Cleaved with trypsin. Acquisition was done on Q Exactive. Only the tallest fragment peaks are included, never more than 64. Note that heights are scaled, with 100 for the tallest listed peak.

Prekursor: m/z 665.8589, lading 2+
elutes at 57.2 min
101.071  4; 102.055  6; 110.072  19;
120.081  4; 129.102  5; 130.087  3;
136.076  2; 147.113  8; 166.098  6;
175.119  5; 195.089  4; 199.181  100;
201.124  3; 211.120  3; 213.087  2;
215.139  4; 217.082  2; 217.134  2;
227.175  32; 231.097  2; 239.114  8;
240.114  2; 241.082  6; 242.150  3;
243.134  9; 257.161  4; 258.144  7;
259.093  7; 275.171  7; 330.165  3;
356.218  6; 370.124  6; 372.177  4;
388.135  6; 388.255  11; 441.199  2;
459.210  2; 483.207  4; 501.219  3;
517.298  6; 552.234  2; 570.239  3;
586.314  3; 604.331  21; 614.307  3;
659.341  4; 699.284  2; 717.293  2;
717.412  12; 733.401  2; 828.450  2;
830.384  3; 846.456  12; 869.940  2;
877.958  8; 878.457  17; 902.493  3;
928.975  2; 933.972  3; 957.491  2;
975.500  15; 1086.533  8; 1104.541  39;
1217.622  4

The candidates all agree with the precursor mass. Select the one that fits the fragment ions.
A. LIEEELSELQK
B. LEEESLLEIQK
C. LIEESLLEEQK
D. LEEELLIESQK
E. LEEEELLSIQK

Select A (LIEEELSELQK). b and y ions matched: 13 for A, 8 for B, 8 for C, 9 for D and 7 for E.

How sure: almost certain, 99%
Peak assignments:
147.113 y1 +K
275.171 y2 +Q
388.255 y3 +L
517.298 y4 +E
604.331 y5 +S
717.412 y6 +L
846.456 y7 +E
975.500 y8 +E
1104.541 y9 +E
1217.622 y10 +I
227.175 b2 +LI
356.218 b3 +E
614.307 b5 +EE
129.102 y1-H2O
130.087 y1-NH3
257.161 y2-H2O
258.144 y2-NH3
586.314 y5-H2O
828.450 y7-H2O
957.491 y8-H2O
1086.533 y9-H2O
199.181 a2
201.124 int(LS)
215.139 int(IE-CO)
217.082 int(SE)
231.097 int(EE-CO)
241.082 int(EE-H2O)
242.150 int(LQ)
243.134 int(IE)
259.093 int(EE)
330.165 int(ELS)
370.124 int(EEE-H2O)
372.177 int(IEE)
388.135 int(EEE)
459.210 int(EELS)
501.219 int(IEEE)
101.071 Imm-Q
102.055 Imm-E